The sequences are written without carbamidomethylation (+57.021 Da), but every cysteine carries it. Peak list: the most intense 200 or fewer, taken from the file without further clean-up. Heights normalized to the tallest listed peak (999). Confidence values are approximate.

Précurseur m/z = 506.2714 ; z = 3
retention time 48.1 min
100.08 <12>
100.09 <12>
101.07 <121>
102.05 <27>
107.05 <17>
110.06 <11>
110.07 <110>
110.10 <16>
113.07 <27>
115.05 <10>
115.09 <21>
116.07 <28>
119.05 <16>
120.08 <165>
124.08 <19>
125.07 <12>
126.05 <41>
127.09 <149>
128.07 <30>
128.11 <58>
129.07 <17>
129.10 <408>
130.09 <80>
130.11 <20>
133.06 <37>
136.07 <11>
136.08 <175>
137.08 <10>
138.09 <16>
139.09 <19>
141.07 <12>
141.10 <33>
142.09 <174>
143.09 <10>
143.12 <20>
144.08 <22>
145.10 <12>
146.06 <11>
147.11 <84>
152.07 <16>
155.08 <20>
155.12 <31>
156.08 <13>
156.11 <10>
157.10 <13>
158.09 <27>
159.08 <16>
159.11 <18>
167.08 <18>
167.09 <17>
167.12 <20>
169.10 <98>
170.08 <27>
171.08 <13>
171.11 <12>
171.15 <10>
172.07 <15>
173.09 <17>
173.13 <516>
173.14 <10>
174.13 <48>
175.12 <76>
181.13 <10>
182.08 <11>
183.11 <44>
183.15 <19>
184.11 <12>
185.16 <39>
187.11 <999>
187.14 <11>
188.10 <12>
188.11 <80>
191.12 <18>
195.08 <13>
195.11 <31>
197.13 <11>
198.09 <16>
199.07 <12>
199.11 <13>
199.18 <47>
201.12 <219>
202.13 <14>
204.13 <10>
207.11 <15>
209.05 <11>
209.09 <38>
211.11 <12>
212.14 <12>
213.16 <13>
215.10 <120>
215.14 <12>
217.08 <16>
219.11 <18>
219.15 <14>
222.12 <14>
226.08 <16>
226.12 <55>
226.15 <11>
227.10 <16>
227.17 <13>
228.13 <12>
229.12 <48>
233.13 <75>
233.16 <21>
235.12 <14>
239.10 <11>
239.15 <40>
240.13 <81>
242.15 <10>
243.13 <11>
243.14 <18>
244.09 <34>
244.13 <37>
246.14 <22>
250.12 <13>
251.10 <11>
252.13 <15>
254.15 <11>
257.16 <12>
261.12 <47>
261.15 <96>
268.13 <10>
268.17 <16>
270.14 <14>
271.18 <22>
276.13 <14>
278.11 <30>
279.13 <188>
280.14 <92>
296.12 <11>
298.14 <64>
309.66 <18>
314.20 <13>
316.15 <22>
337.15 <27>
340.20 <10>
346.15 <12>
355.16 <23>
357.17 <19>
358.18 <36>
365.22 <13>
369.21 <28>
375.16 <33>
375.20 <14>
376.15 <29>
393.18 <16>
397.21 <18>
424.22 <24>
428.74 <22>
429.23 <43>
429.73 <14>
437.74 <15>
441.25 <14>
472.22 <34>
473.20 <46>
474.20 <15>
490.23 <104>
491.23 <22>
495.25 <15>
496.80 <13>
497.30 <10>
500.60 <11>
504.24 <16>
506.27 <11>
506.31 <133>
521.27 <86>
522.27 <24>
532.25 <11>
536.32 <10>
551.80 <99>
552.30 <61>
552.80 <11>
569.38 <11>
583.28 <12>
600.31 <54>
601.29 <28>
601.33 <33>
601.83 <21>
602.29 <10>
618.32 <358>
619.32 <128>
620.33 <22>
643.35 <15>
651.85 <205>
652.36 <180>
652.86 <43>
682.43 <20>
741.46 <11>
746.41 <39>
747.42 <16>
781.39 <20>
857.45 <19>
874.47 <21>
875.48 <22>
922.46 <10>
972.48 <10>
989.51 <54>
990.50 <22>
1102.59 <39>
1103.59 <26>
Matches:
1. DVTVLDQKPPYNK | 99%
Modified residues: none
Elemental formula: C68H109N17O22
Calculated monoisotopic mass: 1515.7933 Da
Explained intensity: 47%
Neutral mass: 1515.792 Da
Residues the ladder does not order: D1-V2
Peak assignments: 147.11 = y1 | 261.15 = y2 | 424.22 = y3 | 521.27 = y4 | 618.32 = y5 | 309.66 = y5(2+) | 746.41 = y6 | 874.47 = y7 | 437.74 = y7(2+) | 989.51 = y8 | 495.25 = y8(2+) | 1102.59 = y9 | 551.80 = y9(2+) | 601.33 = y10(2+) | 651.85 = y11(2+) | 215.10 = b2 | 316.15 = b3 | 129.10 = y1-H2O | 130.09 = y1-NH3 | 243.14 = y2-H2O | 244.13 = y2-NH3 | 504.24 = y4-NH3 | 601.29 = y5-NH3 | 857.45 = y7-NH3 | 429.23 = y7-NH3(2+) | 972.48 = y8-NH3 | 643.35 = y11-NH3(2+) | 298.14 = b3-H2O | 397.21 = b4-H2O | 187.11 = a2 | 506.27 = prec(3+) | 314.20 = int(TVL) | 357.17 = int(LDQ) | 358.18 = int(PPY) | 375.16 = int(PYN) | 472.22 = int(PPYN) | 101.07 = immonium Q | 136.08 = immonium Y | 130.11 = y1-H2O isotope | 137.08 = immonium Y isotope | 188.11 = a2 isotope | 429.73 = y7-NH3(2+) isotope | 522.27 = y4 isotope | 552.30 = y9(2+) isotope | 552.80 = y9(2+) 2nd isotope | 601.83 = y10(2+) isotope | 602.29 = y5-NH3 isotope | 619.32 = y5 isotope | 620.33 = y5 2nd isotope | 652.36 = y11(2+) isotope | 652.86 = y11(2+) 2nd isotope | 747.42 = y6 isotope | 875.48 = y7 isotope | 990.50 = y8 isotope | 1103.59 = y9 isotope

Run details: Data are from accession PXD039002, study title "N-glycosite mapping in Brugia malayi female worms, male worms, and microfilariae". Sample species: Brugia malayi. Sample details: material: microfilariae; time: microfilariae; treatment: PNGase F deglycosylation in 18O water; extract: total tryptic peptides (no enrichment). Cleavage enzyme: trypsin. MS2 spectra: HCD, acquired on Q Exactive.